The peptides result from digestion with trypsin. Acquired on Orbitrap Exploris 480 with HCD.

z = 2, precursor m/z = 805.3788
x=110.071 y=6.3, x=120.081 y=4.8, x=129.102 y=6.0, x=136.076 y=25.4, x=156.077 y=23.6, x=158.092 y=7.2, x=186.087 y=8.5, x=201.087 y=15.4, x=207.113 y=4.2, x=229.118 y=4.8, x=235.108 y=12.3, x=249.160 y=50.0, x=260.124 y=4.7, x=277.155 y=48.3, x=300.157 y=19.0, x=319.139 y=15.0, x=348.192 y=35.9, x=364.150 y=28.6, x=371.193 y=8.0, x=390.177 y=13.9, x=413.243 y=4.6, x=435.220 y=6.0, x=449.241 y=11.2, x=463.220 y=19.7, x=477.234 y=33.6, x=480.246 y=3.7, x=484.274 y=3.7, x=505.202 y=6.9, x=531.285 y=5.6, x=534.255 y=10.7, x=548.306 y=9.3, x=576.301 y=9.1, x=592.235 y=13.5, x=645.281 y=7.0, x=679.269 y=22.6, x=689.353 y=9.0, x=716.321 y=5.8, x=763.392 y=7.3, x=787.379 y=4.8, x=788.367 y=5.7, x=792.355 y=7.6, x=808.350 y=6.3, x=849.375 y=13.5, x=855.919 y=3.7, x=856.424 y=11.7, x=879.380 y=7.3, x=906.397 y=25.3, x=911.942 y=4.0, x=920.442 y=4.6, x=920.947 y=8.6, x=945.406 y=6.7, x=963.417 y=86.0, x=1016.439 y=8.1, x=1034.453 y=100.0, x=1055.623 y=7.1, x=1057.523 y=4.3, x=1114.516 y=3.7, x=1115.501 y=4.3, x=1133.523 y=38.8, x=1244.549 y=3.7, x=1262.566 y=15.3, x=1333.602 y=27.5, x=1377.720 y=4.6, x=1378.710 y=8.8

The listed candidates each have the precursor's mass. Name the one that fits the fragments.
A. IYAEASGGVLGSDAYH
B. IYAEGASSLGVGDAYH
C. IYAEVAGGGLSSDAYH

C
Match counts for b and y ions: 11 for A, 11 for B and 18 for C.

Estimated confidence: near certain
Labelled peaks: imm H at 110.07; imm Y at 136.08; y1 at 156.08; internal AGG at 186.09; internal AE at 201.09; internal YA-CO at 207.11; internal EV at 229.12; internal YA at 235.11; a2 at 249.16; b2 at 277.16; internal AEV at 300.16; y2 at 319.14; b3 at 348.19; internal YAE at 364.15; internal AEVA at 371.19; y3 at 390.18; a4 at 449.24; internal YAEV at 463.22; b4 at 477.23; y4 at 505.20; a5 at 548.31; b5 at 576.30; y5 at 592.24; y6 at 679.27; y7 at 792.36; y8 at 849.38; y9 at 906.40; y10-H2O at 945.41; y10 at 963.42; y11-H2O at 1016.44; y11 at 1034.45; y12 at 1133.52; y13-H2O at 1244.55; y13 at 1262.57; y14 at 1333.60